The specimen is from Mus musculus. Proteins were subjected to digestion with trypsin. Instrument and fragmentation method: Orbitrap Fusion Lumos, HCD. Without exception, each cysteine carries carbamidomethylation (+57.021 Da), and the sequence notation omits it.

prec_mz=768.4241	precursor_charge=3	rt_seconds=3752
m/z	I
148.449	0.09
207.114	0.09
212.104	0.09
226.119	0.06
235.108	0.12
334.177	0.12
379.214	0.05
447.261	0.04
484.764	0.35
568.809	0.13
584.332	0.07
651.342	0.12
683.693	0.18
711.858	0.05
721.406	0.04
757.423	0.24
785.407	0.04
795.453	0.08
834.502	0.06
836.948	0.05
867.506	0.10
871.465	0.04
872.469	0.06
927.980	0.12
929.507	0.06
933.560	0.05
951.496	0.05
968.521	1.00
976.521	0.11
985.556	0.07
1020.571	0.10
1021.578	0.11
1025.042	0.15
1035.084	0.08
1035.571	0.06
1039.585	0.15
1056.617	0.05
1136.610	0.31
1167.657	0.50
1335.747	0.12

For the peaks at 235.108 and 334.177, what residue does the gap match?
Taking the difference yields 99.069, in agreement with valine (V), residue mass 99.068.

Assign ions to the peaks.
757.423 [y_6]; 379.214 [y_6(2+)]; 871.465 [y_7]; 968.521 [y_8]; 484.764 [y_8(2+)]; 1136.610 [y_10]; 568.809 [y_10(2+)]; 836.948 [y_15(2+)]; 872.469 [y_16(2+)]; 985.556 [y_18(2+)]; 1035.084 [y_19(2+)]; 235.108 [b_2]; 334.177 [b_3]; 447.261 [b_4]; 867.506 [b_8]; 1167.657 [b_11]; 584.332 [b_11(2+)]; 1335.747 [b_13]; 951.496 [y_8-NH3]; 1021.578 [b_10-H2O]; 207.114 [a_2]; 212.104 [int(PN)]; 226.119 [int(QP)]

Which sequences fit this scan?
AYVILAHVTAQPAPNPEDLKR
Assignment confidence: 0.99
Lower-ranked matches: nothing close

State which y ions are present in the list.
y6, y7, y8, y10, y15, y16, y18 and y19.

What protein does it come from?
Alpha-2-macroglobulin (A2M, Q7SIH1, Bos taurus), residues 1247 to 1267.

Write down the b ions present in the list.
b2, b3, b4, b8, b11 and b13.

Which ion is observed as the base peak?
Assignment for m/z 968.521: y_8, i.e. the last 8 residues (PNPEDLKR), charge 1+.